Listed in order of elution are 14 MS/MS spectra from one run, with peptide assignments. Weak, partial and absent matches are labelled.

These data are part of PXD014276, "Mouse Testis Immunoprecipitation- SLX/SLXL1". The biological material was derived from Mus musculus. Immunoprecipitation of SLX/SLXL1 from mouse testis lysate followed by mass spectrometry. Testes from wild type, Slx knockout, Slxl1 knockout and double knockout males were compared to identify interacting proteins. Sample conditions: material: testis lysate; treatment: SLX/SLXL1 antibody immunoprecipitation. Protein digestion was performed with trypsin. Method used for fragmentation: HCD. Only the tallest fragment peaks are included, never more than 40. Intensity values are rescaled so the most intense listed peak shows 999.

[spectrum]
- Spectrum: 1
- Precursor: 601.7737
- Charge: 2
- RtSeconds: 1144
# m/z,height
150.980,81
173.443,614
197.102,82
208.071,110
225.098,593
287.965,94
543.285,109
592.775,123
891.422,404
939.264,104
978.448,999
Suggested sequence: SHSSSSSPSPSR
Reliability: probable
Modifications: none | Source protein: Serine/arginine repetitive matrix protein 2 (Srrm2, Q8BTI8) | Location: 903-914
Fragment assignments:
- a2, 197.102
- b2, 225.098
- y5, 543.285
- precursor-H2O^2+, 592.775
- y9, 891.422
- y10, 978.448

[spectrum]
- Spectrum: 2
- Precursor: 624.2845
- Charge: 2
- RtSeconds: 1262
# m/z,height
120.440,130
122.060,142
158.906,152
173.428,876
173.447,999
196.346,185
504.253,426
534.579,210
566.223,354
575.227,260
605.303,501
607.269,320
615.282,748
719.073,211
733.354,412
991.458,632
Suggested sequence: QQEEQTGSGQR
Reliability: probable
Modifications: none | Source protein: Ubiquitin-associated protein 2-like (Ubap2l, Q3TSB0) | Location: 473-483
Fragment assignments:
- y5, 504.253
- y6, 605.303
- precursor-H2O^2+, 615.282
- y7, 733.354
- y9, 991.458

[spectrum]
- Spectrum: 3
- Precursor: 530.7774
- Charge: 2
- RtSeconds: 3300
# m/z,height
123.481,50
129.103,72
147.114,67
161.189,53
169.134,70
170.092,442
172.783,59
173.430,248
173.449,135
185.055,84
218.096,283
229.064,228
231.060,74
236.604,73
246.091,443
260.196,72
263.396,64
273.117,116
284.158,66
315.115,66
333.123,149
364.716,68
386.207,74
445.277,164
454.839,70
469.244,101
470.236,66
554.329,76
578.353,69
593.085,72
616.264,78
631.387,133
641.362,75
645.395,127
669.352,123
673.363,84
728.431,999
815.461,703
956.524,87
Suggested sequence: NMSPVSGQLK
Reliability: confident
Modifications: none | Source protein: Dynein axonemal heavy chain 17 (Dnah17, Q69Z23) | Location: 578-587
Fragment assignments:
- y1-H2O, 129.103
- y1, 147.114
- a2, 218.096
- b2-NH3, 229.064
- b2, 246.091
- y2, 260.196
- int SGQ, 273.117
- int SPV, 284.158
- b3-H2O, 315.115
- b3, 333.123
- y7^2+, 364.716
- y4, 445.277
- int PVSGQ, 469.244
- y6, 631.387
- y7, 728.431
- y8, 815.461

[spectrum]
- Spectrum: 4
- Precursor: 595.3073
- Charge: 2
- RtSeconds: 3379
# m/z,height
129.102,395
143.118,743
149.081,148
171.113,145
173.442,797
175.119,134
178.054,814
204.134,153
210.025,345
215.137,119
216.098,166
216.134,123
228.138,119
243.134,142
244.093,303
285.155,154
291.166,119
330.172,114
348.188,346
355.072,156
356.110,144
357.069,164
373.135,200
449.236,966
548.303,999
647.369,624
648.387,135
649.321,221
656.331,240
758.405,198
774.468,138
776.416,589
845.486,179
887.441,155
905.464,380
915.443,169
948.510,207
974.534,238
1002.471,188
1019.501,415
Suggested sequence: GLNEEVVTGSGK
Reliability: confident
Modifications: none | Source protein: ATP-dependent RNA helicase DDX4 (Ddx4, Q61496) | Location: 186-197
Fragment assignments:
- y1-H2O, 129.102
- a2, 143.118
- b2, 171.113
- y2, 204.134
- int NE-CO, 216.098
- int NE, 244.093
- b3, 285.155
- y3, 291.166
- y4, 348.188
- int NEE, 373.135
- y5, 449.236
- y6, 548.303
- y7, 647.369
- y8-H2O, 758.405
- y8, 776.416
- y9-H2O, 887.441
- y9, 905.464
- y10-NH3, 1002.471
- y10, 1019.501

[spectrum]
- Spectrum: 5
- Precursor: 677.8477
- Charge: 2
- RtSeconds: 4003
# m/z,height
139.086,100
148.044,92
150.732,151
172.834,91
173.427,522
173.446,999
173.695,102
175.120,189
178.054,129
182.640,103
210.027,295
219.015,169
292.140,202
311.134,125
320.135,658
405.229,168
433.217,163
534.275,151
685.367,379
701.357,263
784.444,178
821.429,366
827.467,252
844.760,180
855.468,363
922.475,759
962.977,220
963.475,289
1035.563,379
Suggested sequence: (-17.03)-QAHLTNQYIQR
Reliability: probable
Modifications: cyclisation to pyroglutamate on the N-terminus
Fragment assignments:
- y1, 175.120
- a3, 292.140
- b3, 320.135
- a4, 405.229
- b4, 433.217
- b5, 534.275
- y6, 821.429
- y7, 922.475
- y8, 1035.563

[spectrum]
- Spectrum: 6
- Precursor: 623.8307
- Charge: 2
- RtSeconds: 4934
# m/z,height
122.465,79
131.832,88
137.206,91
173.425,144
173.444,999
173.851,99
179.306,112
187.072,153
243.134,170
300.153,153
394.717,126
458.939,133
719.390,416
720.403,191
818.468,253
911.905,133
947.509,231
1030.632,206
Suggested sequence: GELEVGSTVEVK
Reliability: probable
Modifications: none | Source protein: Tudor domain-containing protein 6 (Tdrd6, P61407) | Location: 769-780
Fragment assignments:
- b2, 187.072
- b3, 300.153
- y7, 719.390
- y8, 818.468
- y9, 947.509

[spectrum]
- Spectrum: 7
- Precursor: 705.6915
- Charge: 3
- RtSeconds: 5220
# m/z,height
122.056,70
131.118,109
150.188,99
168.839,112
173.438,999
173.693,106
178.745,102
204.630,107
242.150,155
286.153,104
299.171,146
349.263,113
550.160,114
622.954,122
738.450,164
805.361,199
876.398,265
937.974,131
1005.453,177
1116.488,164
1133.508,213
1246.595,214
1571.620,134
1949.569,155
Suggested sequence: IQGLTDLQLQEADEEKER
Reliability: probable
Modifications: none | Source protein: Centriolin (Cntrl, A2AL36) | Location: 930-947
Fragment assignments:
- b2, 242.150
- y2-H2O, 286.153
- b3, 299.171
- y6, 805.361
- y7, 876.398
- y8, 1005.453
- y9-NH3, 1116.488
- y9, 1133.508
- y10, 1246.595

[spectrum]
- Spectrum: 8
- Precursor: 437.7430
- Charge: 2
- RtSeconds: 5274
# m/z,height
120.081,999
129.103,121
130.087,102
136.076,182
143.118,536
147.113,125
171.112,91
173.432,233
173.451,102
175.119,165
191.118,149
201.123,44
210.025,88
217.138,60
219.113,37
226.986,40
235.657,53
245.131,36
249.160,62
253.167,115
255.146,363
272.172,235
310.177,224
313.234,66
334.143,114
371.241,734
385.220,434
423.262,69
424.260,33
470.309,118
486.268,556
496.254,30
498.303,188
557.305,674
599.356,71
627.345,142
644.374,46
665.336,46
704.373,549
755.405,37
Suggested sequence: GLFADVPR
Reliability: confident
Modifications: none | Source protein: Spindle and centriole-associated protein 1 (Spice1, Q8C804) | Location: 120-127
Fragment assignments:
- immonium F, 120.081
- a2, 143.118
- b2, 171.112
- y1, 175.119
- int FA-CO, 191.118
- int FA, 219.113
- y2-NH3, 255.146
- y2, 272.172
- int FAD, 334.143
- y3, 371.241
- y4, 486.268
- y5, 557.305
- y6, 704.373
Likely also present: LRDLEQMLYK [z=3] - y1 147.113, y2 310.177, b3 385.220, y3 423.262, b4 498.303, b5 627.345, b6 755.405

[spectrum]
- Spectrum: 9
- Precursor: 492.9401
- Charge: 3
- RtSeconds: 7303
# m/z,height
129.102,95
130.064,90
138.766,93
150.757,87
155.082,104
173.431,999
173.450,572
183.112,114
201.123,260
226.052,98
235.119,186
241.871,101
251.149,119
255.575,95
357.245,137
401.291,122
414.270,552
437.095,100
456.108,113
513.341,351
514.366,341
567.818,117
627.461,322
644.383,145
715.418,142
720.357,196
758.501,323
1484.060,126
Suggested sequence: LPHLWDAMVGPLK
Reliability: probable
Modifications: none | Source protein: B-TFIID TATA-box binding protein associated factor 1 (Btaf1, E9QAE3) | Location: 1045-1057
Fragment assignments:
- y1-H2O, 129.102
- y3, 357.245
- y4, 414.270
- y5, 513.341
- y6, 644.383
- y7, 715.418

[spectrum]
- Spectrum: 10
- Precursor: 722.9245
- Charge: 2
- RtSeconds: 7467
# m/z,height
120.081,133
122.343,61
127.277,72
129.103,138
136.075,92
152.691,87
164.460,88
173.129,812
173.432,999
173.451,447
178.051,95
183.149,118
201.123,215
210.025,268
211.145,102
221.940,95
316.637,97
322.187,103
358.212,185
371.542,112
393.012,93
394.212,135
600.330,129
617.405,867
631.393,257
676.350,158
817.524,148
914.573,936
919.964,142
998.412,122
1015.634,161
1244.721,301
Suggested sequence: TVGTATPSIPLFLK
Reliability: probable
Modifications: none
Fragment assignments:
- immonium F, 120.081
- y1-H2O, 129.103
- a2, 173.129
- int IP-CO, 183.149
- b2, 201.123
- int IP, 211.145
- int PLF, 358.212
- y5, 617.405
- y7, 817.524
- y8, 914.573
- y9, 1015.634
- y12, 1244.721

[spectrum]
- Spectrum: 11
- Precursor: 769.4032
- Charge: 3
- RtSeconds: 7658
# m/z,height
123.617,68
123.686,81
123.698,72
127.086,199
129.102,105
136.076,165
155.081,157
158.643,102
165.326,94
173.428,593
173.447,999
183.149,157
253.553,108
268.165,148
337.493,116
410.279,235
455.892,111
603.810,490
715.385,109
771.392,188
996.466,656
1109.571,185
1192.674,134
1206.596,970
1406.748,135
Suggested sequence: GPLGIEYGLSLPLGEDYEQKK
Reliability: possible
Fragment assignments:
- a2, 127.086
- y1-H2O, 129.102
- immonium Y, 136.076
- b2, 155.081
- b3, 268.165
- y10^2+, 603.810
- y8, 996.466
- y10, 1206.596

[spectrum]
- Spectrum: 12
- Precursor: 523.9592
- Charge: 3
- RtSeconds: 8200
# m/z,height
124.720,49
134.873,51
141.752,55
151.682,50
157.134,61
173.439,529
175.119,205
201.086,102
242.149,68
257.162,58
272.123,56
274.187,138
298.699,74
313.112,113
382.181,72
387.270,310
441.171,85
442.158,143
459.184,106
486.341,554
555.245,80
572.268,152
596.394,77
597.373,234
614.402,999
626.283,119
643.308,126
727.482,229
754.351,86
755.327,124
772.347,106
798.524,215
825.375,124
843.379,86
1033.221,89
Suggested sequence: QNSELAEALQVLVR
Reliability: confident
Modifications: none | Source protein: RIMS-binding protein 3 (Rimbp3, Q3V0F0) | Location: 359-372
Fragment assignments:
- y1, 175.119
- int AE, 201.086
- int LQ, 242.149
- y2-NH3, 257.162
- int AEA, 272.123
- y2, 274.187
- b3-NH3, 313.112
- y3, 387.270
- b4-H2O, 441.171
- b4-NH3, 442.158
- b4, 459.184
- y4, 486.341
- b5-NH3, 555.245
- b5, 572.268
- y5-NH3, 597.373
- y5, 614.402
- b6-NH3, 626.283
- b6, 643.308
- y6, 727.482
- b7-NH3, 755.327
- b7, 772.347
- y7, 798.524
- b8-H2O, 825.375
- b8, 843.379

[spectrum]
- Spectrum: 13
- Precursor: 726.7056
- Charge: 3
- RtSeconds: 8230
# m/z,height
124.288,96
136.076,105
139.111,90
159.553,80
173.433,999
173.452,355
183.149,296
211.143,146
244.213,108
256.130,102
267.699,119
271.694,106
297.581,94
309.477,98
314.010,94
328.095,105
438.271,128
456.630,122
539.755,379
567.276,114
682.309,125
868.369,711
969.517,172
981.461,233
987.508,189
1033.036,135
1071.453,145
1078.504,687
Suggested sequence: GPLGIEYGLSLPLGEDYEQK
Reliability: probable
Modifications: none | Source protein: Centrosome and spindle pole associated protein 1 (Cspp1, B2RX88) | Location: 65-84
Fragment assignments:
- immonium Y, 136.076
- int PL-CO, 183.149
- int PL, 211.143
- b5, 438.271
- y9^2+, 539.755
- y4, 567.276
- y5, 682.309
- y7, 868.369
- y8, 981.461
- b10, 987.508
- y9, 1078.504

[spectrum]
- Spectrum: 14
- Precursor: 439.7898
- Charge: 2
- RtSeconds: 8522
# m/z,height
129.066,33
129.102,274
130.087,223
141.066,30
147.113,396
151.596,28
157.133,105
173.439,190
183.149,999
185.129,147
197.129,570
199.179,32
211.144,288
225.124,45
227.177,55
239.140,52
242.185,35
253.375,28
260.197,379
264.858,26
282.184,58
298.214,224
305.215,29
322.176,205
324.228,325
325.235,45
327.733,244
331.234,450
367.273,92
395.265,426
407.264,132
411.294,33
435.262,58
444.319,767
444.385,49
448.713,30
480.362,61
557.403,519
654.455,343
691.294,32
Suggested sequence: (-17.03)-QLPILALK
Reliability: confident
Modifications: cyclisation to pyroglutamate on the N-terminus | Source protein: Tudor domain-containing protein 6 (Tdrd6, P61407) | Location: 598-605
Fragment assignments:
- y1-H2O, 129.102
- y1-NH3, 130.087
- y1, 147.113
- int LA-CO, 157.133
- int LP-CO, 183.149
- int LA, 185.129
- a2, 197.129
- int IL-CO, 199.179
- int LP, 211.144
- b2, 225.124
- int IL, 227.177
- y2-H2O, 242.185
- y2, 260.197
- int ILA, 298.214
- b3, 322.176
- int LPI, 324.228
- y6^2+, 327.733
- y3, 331.234
- int PILA, 395.265
- a4, 407.264
- int ILAL, 411.294
- b4, 435.262
- y4, 444.319
- y5, 557.403
- y6, 654.455